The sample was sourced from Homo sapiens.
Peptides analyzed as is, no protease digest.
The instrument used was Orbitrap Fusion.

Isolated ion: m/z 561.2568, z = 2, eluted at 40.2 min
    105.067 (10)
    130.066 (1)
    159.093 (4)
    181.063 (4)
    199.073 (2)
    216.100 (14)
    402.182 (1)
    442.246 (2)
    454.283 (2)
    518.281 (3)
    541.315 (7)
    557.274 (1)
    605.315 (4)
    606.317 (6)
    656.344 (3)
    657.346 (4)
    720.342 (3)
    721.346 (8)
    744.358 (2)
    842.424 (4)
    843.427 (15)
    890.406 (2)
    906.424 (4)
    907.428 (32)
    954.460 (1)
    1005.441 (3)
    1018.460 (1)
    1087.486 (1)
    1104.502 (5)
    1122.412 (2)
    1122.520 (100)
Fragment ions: 159.093: immonium W | 199.073: b2-NH3 | 216.100: b2 | 402.182: b3 | 454.283: y4-CH4SO | 518.281: y4 | 541.315: y5-CH4SO | 605.315: y5 | 656.344: y6-CH4SO | 720.342: y6 | 842.424: y7-CH4SO | 906.424: y7
Proposed peptides: {"SQWDSPM[+15.9949]RV": "90%"}
Modified residues: oxidation on M7; Calculated monoisotopic mass: 1120.4971 Da; Intensity explained: 20%; Bond coverage: 4 of 8; Protein match: Intermembrane lipid transfer protein VPS13B (VPS13B, Q7Z7G8); Residues: 2961-2969; Precursor neutral mass: 1120.499 Da; Residues whose order the peaks leave open: S1-Q2, P6-V9